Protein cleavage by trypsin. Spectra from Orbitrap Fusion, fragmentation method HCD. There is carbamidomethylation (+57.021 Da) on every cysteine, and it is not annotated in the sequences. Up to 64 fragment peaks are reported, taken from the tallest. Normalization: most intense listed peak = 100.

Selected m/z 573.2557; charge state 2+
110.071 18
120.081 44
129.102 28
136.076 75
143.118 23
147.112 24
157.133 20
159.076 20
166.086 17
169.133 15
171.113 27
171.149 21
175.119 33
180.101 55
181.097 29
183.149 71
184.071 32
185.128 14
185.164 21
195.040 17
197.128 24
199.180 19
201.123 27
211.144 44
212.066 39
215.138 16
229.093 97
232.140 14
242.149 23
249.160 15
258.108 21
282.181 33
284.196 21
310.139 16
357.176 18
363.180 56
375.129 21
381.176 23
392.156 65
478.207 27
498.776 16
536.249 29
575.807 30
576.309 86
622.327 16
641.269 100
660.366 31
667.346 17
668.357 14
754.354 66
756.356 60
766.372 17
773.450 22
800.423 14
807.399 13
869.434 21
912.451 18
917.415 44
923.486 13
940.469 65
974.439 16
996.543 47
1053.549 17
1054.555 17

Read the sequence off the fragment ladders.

The precursor, m/z 573.2557 with charge state 2+, has neutral mass 1144.497 Da.

Here is the y series, read from the C-terminus and starting from water plus a proton (19.018):
y1 175.119: +156.101 = R
y2 232.140: +57.021 = G
y3 363.180: +131.040 = M
y4 478.207: +115.027 = D
y5 641.269: +163.062 = Y
y6 754.354: +113.085 = L/I
y7 917.415: +163.061 = Y
From: last y ion; to: whole peptide (MH+); difference: 228.09 = possibly M + P, or N + N (order not shown)

b-ion ladder, read starting at the N-terminus, from a single proton (1.007):
b2 229.093: +228.086 = possibly M + P, or N + N (order not shown)
b3 392.156: +163.063 = Y

Result: (228.086 Da)YLYDMGR, incomplete where a mass is shown. Mass does not tell L from I, so L stands for either.

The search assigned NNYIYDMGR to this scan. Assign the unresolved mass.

228.086: NN, 228.086 by calculation
Its calculated mass is 1144.497 Da, and the precursor gives 1144.497.

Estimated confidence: 99%
Peaks accounted for: 136.076 [Imm-Y] | 175.119 [y(1)+] | 212.066 [b(2)-NH3+] | 229.093 [b(2)+] | 232.140 [y(2)+] | 363.180 [y(3)+] | 375.129 [b(3)-NH3+] | 392.156 [b(3)+] | 478.207 [y(4)+] | 641.269 [y(5)+] | 754.354 [y(6)+] | 917.415 [y(7)+]